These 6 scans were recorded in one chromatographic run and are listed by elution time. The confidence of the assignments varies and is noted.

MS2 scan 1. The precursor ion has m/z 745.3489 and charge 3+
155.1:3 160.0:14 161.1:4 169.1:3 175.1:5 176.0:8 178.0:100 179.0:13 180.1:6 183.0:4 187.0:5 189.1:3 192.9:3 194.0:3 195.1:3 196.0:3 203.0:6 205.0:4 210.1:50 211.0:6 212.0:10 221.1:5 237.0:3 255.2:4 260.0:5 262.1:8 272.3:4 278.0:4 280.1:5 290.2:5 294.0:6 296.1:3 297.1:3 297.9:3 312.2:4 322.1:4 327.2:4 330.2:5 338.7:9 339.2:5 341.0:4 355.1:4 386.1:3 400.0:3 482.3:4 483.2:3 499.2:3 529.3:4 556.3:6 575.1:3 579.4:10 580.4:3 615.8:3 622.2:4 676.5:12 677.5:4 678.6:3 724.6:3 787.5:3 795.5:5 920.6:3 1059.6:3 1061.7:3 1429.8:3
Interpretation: VRGDQPAASDSDDDEPPPLPR
Confidence: 0.99
Modified residues: none; Share of listed intensity explained: 19%; Precursor neutral mass: 2233.025 Da; Termini: one end was not made by the enzyme
Peak assignments:
ion	m/z
y1+	175.1
y2+	272.3
y4+	482.3
y5+	579.4
y5++	290.2
y6+	676.5
y6++	338.7
y8+	920.6
b5+	556.3
b6++	327.2
b8+	795.5
b10++	499.2
y2-NH3+	255.2
y7-H2O+	787.5
y5+ 13C	580.4
y6+ 13C	677.5

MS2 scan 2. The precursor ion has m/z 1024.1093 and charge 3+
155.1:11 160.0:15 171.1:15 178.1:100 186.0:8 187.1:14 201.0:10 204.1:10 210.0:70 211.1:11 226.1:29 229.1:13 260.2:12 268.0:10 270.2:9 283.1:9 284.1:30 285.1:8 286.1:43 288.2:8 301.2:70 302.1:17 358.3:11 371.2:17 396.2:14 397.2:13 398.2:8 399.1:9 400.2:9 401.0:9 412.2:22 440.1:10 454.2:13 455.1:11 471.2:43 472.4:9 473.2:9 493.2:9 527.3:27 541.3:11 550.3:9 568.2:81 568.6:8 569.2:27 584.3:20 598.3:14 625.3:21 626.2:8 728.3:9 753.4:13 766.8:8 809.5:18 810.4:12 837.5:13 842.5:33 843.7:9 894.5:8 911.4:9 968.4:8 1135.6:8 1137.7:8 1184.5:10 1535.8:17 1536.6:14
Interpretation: GGGGGGGSTYGSGGRSSGSRGSGSGSGGGGYSSGGGSR picked at isotope +1
Confidence: 0.50
Other possibilities: SLSGAHSSSDSGGGAPGPGPEPC(cam)SERGHGGHGK 0.05; none of these 0.45
Precursor neutral mass: 3069.306 Da (M+1 peak)
Peak assignments, assuming the first:
ion	m/z
y3++	160.0
y11++	471.2
y20++	837.5
b4+	229.1
b5+	286.1
b7+	400.2
y3-H2O+	301.2
y4-H2O+	358.3
y8-NH3+	753.4
b5-H2O+	268.0

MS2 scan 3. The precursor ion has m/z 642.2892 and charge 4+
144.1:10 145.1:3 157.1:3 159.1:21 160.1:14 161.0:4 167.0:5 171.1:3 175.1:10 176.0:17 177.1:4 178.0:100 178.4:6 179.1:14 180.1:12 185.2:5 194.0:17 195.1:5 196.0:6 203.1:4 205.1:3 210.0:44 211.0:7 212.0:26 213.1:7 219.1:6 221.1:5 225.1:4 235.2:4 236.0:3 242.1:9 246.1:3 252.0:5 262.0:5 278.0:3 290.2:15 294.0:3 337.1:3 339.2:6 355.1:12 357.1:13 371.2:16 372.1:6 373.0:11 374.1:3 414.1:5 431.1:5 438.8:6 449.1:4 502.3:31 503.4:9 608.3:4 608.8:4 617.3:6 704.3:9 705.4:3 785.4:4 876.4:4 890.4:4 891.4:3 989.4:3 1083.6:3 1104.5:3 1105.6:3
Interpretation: LQEVPH(cam)EGPMC(cam)DLLWSDPDDR
Confidence: 0.20
Other possibilities: LQEVPHEGPM(cam)C(cam)DLLWSDPDDR 0.10; none of these 0.70
Precursor neutral mass: 2565.128 Da
Peak assignments, assuming the first:
ion	m/z
y1+	175.1
y2+	290.2
y3++	203.1
y4+	502.3
y5+	617.3
y6+	704.3
b2+	242.1
b3+	371.2
b2-NH3+	225.1
imm W	159.1
b3+ 13C	372.1
y4+ 13C	503.4
y6+ 13C	705.4

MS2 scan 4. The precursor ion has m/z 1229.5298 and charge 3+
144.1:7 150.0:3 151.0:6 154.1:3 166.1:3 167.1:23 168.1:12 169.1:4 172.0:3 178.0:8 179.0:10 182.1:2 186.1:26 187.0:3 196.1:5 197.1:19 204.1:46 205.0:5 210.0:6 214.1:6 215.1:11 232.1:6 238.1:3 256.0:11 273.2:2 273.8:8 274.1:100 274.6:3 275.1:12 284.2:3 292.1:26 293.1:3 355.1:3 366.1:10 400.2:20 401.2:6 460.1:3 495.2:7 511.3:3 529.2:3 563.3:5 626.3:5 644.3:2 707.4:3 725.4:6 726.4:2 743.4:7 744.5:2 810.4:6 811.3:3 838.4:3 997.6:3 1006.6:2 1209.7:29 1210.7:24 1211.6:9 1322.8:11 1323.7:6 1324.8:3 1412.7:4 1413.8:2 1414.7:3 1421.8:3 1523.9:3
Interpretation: VDVIAGSSKMKGFSSSESESTSESSSSDSEDSETGPA picked at isotope +1
Confidence: 0.35
Other possibilities: none of these 0.65
Precursor neutral mass: 3685.568 Da (M+1 peak)
Peak assignments:
ion	m/z
b2+	215.1
b24++	1209.7
b2-H2O+	197.1

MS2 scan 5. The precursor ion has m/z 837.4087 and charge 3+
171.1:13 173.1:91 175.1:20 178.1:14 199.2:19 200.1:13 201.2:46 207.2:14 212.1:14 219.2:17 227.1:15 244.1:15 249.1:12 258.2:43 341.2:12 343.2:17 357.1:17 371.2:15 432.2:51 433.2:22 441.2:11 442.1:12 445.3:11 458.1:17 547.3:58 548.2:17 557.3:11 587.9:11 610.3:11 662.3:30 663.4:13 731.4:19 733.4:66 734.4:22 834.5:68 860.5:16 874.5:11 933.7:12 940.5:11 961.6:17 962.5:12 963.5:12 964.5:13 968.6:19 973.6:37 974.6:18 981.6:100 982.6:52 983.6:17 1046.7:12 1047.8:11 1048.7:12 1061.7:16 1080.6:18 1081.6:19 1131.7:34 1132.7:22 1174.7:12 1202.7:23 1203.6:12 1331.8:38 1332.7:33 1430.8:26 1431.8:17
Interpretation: SLGISPFHEYAEVVFTAN(deam)DSGLR
Confidence: 0.95
Modified residues: deamidation on N18; Share of listed intensity explained: 64%; Precursor neutral mass: 2509.204 Da
Peak assignments:
ion	m/z
y1+	175.1
y4+	432.2
y5+	547.3
y6+	662.3
y7+	733.4
y8+	834.5
y9+	981.6
y10+	1080.6
b2+	201.2
b3+	258.2
b4+	371.2
b5+	458.1
b9+	968.6
b10+	1131.7
b11+	1202.7
b12+	1331.8
b13+	1430.8
y9-H2O+	963.5
y9-NH3+	964.5
b18-H2O++	973.6
a2+	173.1
y5+ 13C	548.2
y6+ 13C	663.4
y7+ 13C	734.4
b10+ 13C	1132.7
b11+ 13C	1203.6
b12+ 13C	1332.7
b13+ 13C	1431.8

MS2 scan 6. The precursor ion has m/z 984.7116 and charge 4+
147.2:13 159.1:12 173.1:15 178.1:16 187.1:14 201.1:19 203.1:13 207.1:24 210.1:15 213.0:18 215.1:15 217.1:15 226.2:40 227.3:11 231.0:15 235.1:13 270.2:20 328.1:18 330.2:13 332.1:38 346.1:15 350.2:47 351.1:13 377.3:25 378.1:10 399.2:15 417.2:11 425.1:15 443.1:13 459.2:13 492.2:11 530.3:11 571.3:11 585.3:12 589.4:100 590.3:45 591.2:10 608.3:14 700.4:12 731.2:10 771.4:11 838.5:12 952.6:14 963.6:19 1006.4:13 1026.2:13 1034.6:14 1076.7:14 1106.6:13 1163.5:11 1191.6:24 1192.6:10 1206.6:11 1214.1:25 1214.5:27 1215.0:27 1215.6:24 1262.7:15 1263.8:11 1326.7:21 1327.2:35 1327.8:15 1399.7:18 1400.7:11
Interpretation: FSDLTLDETYVPKPFDGESFTFHADIC(cam)TLPDTEK
Confidence: 0.90
Modified residues: carbamidomethylation on C27; Share of listed intensity explained: 46%; Precursor neutral mass: 3934.817 Da; Termini: one end was not made by the enzyme
Peak assignments:
ion	m/z
y1+	147.2
y3+	377.3
y4+	492.2
y5+	589.4
y9+	1076.7
y10+	1191.6
y11+	1262.7
y12+	1399.7
y12++	700.4
y18++	1034.6
y21++	1214.1
y23++	1326.7
b2+	235.1
b3+	350.2
b2-H2O+	217.1
b3-H2O+	332.1
a2+	207.1
y8+ or b17++	963.6
b3+ 13C	351.1
y5+ 13C	590.3
y10+ 13C	1192.6
y11+ 13C	1263.8
y12+ 13C	1400.7

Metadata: Protease used: trypsin. Fragmented using HCD. Fragment m/z values are accurate only to about 0.5.